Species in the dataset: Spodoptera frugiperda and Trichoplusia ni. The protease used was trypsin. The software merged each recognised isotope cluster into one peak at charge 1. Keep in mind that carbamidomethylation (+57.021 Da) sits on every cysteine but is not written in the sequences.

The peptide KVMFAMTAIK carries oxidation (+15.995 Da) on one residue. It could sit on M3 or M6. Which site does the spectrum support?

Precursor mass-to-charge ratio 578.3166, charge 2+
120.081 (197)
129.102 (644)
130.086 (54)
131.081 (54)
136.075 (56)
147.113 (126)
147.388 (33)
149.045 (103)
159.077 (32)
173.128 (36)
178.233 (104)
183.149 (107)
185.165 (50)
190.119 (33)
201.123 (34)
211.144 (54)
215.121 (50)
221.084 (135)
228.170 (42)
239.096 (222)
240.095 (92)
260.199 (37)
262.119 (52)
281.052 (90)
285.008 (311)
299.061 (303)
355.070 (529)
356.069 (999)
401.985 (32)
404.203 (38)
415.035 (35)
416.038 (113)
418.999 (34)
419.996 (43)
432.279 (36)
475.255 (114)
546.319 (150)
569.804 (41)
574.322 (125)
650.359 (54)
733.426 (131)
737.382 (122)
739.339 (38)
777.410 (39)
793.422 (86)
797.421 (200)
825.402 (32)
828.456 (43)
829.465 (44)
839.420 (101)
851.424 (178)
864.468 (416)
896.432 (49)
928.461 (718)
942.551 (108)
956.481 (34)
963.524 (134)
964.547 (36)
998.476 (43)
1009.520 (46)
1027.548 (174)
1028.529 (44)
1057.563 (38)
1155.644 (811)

Site = M6; peptide = KVMFAM[Oxidation]TAIK. On the basis of y6 at 650.359 and y7 at 797.421, the site that fits is M6, not M3.

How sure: very high, 99%
Ions assigned: 120.081 is F immonium; 129.102 is y1-H2O; 130.086 is y1-NH3; 147.113 is y1; 211.144 is b2-NH3; 228.170 is b2; 260.199 is y2; 404.203 is b7-H2O^2; 432.279 is y4; 546.319 is parent-CH4SO^2; 569.804 is parent-NH3^2; 650.359 is y6; 733.426 is y7-CH4SO; 797.421 is y7; 825.402 is b7; 864.468 is y8-CH4SO; 896.432 is b8; 928.461 is y8; 1009.520 is b9; 1027.548 is y9